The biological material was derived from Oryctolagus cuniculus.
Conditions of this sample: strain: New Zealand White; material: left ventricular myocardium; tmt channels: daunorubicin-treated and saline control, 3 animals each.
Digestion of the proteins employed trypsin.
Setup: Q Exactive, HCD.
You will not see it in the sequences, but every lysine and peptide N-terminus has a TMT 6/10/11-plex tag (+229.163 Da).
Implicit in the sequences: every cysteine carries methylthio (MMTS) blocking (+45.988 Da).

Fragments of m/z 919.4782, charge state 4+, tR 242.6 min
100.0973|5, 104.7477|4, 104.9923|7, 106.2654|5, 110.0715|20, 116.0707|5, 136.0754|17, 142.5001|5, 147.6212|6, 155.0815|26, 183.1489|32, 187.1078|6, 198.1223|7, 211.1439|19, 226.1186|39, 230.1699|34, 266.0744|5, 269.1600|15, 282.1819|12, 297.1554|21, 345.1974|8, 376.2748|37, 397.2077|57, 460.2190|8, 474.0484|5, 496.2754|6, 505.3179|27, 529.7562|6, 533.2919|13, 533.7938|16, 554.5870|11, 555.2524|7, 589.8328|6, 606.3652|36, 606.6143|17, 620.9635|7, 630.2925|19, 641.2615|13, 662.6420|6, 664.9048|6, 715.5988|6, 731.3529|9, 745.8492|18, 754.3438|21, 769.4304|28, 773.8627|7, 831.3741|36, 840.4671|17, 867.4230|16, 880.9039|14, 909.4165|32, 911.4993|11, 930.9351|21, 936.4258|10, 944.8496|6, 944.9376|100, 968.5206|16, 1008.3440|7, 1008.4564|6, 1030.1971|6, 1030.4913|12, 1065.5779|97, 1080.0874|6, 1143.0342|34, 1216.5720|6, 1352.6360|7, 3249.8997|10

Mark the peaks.
376.2748	y1
505.3179	y2
606.3652	y3
769.4304	y4
840.4671	y5
911.4993	y6
968.5206	y7
1065.5779	y8
533.2919	y8++
589.8328	y9++
345.1974	b1
641.2615	b3
754.3438	b4
867.4230	b5
1030.4913	b6
1352.6360	b9
773.8627	b11++
831.3741	b12++
554.5870	b12+++
880.9039	b13++
909.4165	b14++
606.6143	b14+++
944.9376	b15++
630.2925	b15+++
662.6420	b16+++
1143.0342	b19++
936.4258	b15-NH3++
155.0815	int PG
183.1489	int PI-CO
211.1439	int PI
226.1186	int GAP
282.1819	int API
297.1554	int PGAA
397.2077	int PIAD
460.2190	int PGAAY
496.2754	int PIADV
110.0715	imm(H)
136.0754	imm(Y)
230.1699	whole tag
533.7938	y8++ iso1

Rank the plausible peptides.
DCFIIYQGHHGDVGAPIADVILPGAAYTEK, secure

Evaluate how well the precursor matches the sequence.
The m/z calculates to 919.4742, so the error is +4.3 ppm.

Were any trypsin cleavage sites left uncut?
Count: 0.

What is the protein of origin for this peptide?
NADH-ubiquinone oxidoreductase 75 kDa subunit, mitochondrial (NDUFS1, G1T359), residues 563 to 592.